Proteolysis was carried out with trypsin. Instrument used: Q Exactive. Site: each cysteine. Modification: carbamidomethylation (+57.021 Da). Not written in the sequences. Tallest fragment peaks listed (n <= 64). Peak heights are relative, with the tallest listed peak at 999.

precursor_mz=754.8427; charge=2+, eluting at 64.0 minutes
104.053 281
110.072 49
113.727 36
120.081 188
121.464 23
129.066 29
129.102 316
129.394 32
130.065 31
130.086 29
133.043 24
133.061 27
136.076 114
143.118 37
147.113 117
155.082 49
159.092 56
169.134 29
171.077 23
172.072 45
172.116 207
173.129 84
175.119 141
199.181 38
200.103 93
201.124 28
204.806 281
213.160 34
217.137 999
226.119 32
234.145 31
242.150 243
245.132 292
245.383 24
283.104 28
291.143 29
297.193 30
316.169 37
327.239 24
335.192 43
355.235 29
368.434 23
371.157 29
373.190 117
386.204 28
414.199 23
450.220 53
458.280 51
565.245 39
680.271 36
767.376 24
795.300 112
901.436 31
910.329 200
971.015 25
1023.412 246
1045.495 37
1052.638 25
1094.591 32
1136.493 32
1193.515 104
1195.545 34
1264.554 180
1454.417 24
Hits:
- MIAGLLDDDDDTSK 99%
Modifications: none | Elemental formula: C61H101N15O27S | Theoretical neutral mass: 1507.6712 Da | Precursor mass error: -0.2 ppm | Intensity explained: 62% | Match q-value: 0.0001 | Precursor neutral mass: 1507.671 Da | Order not shown by the fragments: M1-I2
Fragment annotation: 104.053 [M immonium], 129.066 [int. AG], 129.102 [y1-H2O], 130.086 [y1-NH3], 147.113 [y1], 217.137 [a2], 234.145 [y2], 242.150 [int. IAG], 245.132 [b2], 316.169 [b3], 335.192 [y3], 355.235 [int. IAGL], 373.190 [b4], 450.220 [y4], 565.245 [y5], 680.271 [y6], 795.300 [y7], 910.329 [y8], 1023.412 [y9], 1136.493 [y10], 1193.515 [y11], 1264.554 [y12]